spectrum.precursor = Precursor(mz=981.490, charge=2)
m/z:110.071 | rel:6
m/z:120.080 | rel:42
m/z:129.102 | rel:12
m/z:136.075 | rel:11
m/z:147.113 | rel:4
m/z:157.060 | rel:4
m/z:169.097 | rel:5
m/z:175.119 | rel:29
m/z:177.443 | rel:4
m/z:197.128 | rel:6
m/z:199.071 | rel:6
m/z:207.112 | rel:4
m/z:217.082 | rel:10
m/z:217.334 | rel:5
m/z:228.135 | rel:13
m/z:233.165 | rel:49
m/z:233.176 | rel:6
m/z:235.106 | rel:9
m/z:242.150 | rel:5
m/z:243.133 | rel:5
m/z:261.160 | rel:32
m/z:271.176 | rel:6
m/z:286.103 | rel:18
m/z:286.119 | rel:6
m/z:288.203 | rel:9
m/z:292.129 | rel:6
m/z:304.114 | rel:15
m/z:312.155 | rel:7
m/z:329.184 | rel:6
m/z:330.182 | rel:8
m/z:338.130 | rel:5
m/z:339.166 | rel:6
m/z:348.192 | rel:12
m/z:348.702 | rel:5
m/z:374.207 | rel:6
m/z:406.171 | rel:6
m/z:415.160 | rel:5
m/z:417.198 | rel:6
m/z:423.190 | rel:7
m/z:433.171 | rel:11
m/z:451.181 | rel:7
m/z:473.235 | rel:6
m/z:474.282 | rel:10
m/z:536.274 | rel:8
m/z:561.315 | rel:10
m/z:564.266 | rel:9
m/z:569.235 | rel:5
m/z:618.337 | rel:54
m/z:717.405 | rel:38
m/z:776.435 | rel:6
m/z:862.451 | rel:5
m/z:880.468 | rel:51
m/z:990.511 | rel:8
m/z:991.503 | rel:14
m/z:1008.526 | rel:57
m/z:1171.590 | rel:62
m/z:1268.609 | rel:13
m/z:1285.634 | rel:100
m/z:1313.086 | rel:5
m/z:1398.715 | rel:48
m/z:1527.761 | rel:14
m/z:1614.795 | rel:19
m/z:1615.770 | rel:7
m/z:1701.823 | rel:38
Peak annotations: 175.119 is y1 +R | 288.203 is y2 +L | 474.282 is y3 +W | 561.315 is y4 +S | 618.337 is y5 +G | 717.405 is y6 +V | 880.468 is y7 +Y | 1008.526 is y8 +Q | 1171.590 is y9 +Y | 1285.634 is y10 +N | 1398.715 is y11 +I | 1527.761 is y12 +E | 1614.795 is y13 +S | 1701.823 is y14 +S | 261.160 is b2 +IF | 348.192 is b3 +S | 564.266 is b5 +SE | 271.176 is y2-NH3 | 862.451 is y7-H2O | 990.511 is y8-H2O | 991.503 is y8-NH3 | 1268.609 is y10-NH3 | 330.182 is b3-H2O | 233.165 is a2 | 536.274 is a5 | 199.071 is SE-H2O internal | 207.112 is FS-CO internal | 217.082 is SE internal | 228.135 is IN internal | 235.106 is FS internal | 243.133 is EI internal | 286.103 is SSE-H2O internal | 292.129 is YQ internal | 304.114 is SSE internal | 406.171 is NYQ internal | 417.198 is SSEI internal | 451.181 is FSSE internal | 569.235 is NYQY internal | 120.080 is immonium F | 136.075 is immonium Y
Peptide candidates:
1. IFSSEINYQYVGSWLR (confidence 0.99)
Elemental formula: C92H132N22O26; Monoisotopic mass: 1960.9683 Da; Share of listed intensity explained: 86%; Bond coverage: 14 of 15; Neutral mass: 1960.965 Da

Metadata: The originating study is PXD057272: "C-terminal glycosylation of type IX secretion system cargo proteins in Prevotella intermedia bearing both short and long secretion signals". Sample organism: Prevotella intermedia ATCC 25611 = DSM 20706. Sample conditions: strain: ATCC 25611; medium: brain-heart infusion and tryptic soy broth with hemin, vitamin K and cysteine; time: 24 h growth. Cleavage enzyme: trypsin. These spectra were measured on Orbitrap Fusion Lumos.